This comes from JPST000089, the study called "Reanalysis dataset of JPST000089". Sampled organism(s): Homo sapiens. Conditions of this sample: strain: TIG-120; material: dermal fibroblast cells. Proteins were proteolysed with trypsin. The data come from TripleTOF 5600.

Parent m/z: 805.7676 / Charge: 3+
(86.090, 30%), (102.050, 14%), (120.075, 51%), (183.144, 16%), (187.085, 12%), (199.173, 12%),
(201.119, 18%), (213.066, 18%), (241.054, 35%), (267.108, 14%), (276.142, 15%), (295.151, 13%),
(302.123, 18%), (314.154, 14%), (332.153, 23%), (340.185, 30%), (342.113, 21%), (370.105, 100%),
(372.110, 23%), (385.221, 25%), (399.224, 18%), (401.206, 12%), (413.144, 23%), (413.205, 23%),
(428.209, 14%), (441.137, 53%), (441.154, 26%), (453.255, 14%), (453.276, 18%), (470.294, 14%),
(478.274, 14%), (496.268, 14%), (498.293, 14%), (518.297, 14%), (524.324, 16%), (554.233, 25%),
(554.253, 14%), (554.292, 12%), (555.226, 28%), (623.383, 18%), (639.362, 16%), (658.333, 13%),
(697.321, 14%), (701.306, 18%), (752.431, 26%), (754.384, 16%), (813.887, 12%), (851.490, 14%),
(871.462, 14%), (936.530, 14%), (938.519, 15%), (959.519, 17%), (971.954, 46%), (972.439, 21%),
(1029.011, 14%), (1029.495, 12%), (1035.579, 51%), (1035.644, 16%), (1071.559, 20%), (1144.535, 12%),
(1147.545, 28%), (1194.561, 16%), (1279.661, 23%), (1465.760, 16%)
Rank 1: VDLGIPLELWDEPSVEVTYLK [90%]
Molecular formula: C113H175N23O35; Monoisotopic mass: 2414.2621 Da; Precursor error: +7.8 ppm; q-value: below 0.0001; From protein: Protein canopy homolog 4 (CNPY4, Q8N129); Location: 133-153
Identified fragments:
498.29	b5
518.30	y9(2+)
623.38	y5
752.43	y6
851.49	y7
938.52	y8
959.52	y16(2+)
1035.58	y9
1279.66	y11
1465.76	y12